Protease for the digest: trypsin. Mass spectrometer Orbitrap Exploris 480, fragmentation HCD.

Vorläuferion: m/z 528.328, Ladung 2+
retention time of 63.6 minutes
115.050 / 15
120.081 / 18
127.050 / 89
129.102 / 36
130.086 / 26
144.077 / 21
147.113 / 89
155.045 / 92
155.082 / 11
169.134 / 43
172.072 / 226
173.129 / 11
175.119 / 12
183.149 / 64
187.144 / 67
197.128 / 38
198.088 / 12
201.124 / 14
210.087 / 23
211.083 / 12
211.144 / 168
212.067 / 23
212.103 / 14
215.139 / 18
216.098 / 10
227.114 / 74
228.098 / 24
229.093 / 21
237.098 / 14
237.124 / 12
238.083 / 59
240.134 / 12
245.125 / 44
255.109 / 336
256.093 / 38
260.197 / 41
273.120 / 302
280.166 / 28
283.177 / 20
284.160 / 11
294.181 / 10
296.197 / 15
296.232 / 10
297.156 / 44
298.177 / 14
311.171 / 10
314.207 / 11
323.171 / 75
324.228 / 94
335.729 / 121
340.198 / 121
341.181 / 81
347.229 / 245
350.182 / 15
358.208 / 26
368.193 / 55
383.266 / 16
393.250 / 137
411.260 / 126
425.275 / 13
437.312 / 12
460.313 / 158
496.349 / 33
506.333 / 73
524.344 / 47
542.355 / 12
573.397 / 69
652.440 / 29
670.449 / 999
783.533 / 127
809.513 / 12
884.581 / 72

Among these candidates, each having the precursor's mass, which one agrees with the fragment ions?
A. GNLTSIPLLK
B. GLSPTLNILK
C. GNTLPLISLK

C, that is, GNTLPLISLK.

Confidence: 99%
Labelled peaks: 147.11 (y1), 260.20 (y2), 347.23 (y3), 460.31 (y4), 573.40 (y5), 670.45 (y6), 335.73 (y6^2+), 783.53 (y7), 884.58 (y8), 172.07 (b2), 273.12 (b3), 129.10 (y1-H2O), 130.09 (y1-NH3), 652.44 (y6-H2O), 383.27 (y7-H2O^2+), 155.05 (b2-NH3), 255.11 (b3-H2O), 256.09 (b3-NH3), 368.19 (b4-H2O), 144.08 (a2), 245.13 (a3), 173.13 (IS-CO internal), 183.15 (LP-CO internal), 187.14 (TL-CO internal), 197.13 (TL-H2O internal), 198.09 (NT-H2O internal), 201.12 (IS internal), 211.14 (LP internal), 215.14 (TL internal), 216.10 (NT internal), 296.20 (LIS-H2O internal), 314.21 (LIS internal), 324.23 (LPL internal), 411.26 (PLIS internal), 425.28 (TLPL internal), 437.31 (LPLI internal), 524.34 (PLISL internal)